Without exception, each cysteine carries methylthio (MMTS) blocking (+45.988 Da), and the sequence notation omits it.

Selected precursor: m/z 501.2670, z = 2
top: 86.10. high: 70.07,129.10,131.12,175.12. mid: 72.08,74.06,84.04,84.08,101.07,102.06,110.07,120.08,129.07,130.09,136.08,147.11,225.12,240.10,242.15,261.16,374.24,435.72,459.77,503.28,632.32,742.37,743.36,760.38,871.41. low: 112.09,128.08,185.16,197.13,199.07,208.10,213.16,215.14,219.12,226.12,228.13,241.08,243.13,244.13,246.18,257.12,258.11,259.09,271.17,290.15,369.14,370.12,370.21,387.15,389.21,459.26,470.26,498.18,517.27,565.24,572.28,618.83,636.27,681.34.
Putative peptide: LQQEELNK (prob. 99%)
Mods: none
Formula: C42H72N12O16
Monoisotopic mass: 1000.5189 Da
Precursor error: +0.5 ppm
Explained intensity: 54%
Bonds covered: 6 of 7
From protein: Protein CIP2A (CIP2A, Q8TCG1)
Species: Homo sapiens
Neutral mass: 1000.519 Da
Order taken from the database: L1-Q2
Marked peaks:
  147.11 y1
  261.16 y2
  374.24 y3
  503.28 y4
  760.38 y6
  242.15 b2
  370.21 b3
  129.10 y1-H2O
  130.09 y1-NH3
  244.13 y2-NH3
  742.37 y6-H2O
  743.36 y6-NH3
  871.41 y7-NH3
  435.72 y7-H2O^2
  225.12 b2-NH3
  369.14 int(QEE-H2O)
  387.15 int(QEE)
  84.04 Imm-E-H2O
  84.08 Imm-K-NH3
  86.10 Imm-L/I
  101.07 Imm-Q
  102.06 Imm-E

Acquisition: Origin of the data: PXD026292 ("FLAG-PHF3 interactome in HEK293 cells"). The analysed material came from Homo sapiens. Conditions of this sample: strain: HEK293T; material: cells (anti-FLAG immunoprecipitate); treatment: empty vector control; time: 48 h after transfection; extract: glycine eluate, trypsin digest. The sample was digested using trypsin. Which instrument and fragmentation? Q Exactive and HCD.